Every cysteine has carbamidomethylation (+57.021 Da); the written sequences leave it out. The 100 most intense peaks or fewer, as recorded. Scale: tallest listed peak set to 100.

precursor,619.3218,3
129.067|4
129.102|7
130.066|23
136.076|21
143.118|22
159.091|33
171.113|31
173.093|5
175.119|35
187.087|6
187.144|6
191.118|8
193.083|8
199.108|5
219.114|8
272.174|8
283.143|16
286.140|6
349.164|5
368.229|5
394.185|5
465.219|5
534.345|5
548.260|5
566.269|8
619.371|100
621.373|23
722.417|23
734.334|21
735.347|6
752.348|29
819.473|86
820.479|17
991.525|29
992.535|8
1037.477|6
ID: AQHGATWIGDPTSFVLR (prob. 0.99)
Mods: none; Elemental formula: C84H126N24O24; Theoretical neutral mass: 1854.9377 Da; Matched intensity: 65%; Bond coverage: 11 of 16; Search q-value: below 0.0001; Measured neutral mass: 1854.944 Da
Peaks accounted for: 819.473 (y7) | 175.119 (y1) | 159.091 (imm. W) | 171.113 (IG internal) | 991.525 (y9) | 752.348 (b7) | 621.373 (y5) | 722.417 (y6) | 143.118 (IG-CO internal) | 734.334 (b7-H2O) | 820.479 (y7 13C) | 566.269 (b6) | 992.535 (y9 13C) | 286.140 (IGD internal) | 735.347 (b14(2+)) | 1037.477 (b10) | 548.260 (b6-H2O) | 199.108 (PT internal) | 465.219 (b5) | 534.345 (y4) | 394.185 (b4) | 173.093 (AT internal) | 129.067 (GA internal)

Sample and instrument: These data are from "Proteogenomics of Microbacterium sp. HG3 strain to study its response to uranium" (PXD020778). Sample origin: Microbacterium sp. Recorded for this sample: strain: HG3. Digestion enzyme: trypsin. The instrument was Q Exactive HF.